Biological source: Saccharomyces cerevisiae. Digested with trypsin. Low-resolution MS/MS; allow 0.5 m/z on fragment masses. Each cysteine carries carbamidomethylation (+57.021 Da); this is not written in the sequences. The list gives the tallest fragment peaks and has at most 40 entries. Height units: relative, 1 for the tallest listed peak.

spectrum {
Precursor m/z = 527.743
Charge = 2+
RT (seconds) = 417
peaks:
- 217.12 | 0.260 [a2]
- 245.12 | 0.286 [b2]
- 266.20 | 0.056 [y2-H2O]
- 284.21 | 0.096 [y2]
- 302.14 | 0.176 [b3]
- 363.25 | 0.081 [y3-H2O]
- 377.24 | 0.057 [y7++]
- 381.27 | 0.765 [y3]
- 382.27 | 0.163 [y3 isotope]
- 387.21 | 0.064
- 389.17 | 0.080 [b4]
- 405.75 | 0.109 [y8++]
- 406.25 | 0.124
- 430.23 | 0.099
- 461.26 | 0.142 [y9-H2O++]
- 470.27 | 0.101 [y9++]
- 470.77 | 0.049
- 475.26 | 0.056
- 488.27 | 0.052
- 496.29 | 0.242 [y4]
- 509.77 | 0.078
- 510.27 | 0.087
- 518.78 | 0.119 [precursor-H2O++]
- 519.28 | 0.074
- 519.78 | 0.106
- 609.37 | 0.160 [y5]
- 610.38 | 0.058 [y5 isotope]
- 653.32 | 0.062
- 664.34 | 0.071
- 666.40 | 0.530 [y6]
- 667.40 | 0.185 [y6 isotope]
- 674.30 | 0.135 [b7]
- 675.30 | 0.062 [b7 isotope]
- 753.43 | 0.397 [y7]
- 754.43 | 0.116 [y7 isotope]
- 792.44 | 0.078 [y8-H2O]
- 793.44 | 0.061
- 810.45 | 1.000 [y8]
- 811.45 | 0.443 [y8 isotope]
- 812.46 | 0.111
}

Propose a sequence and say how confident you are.
DEGSGLDPHK
Probability correct: 0.99

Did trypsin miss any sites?
None.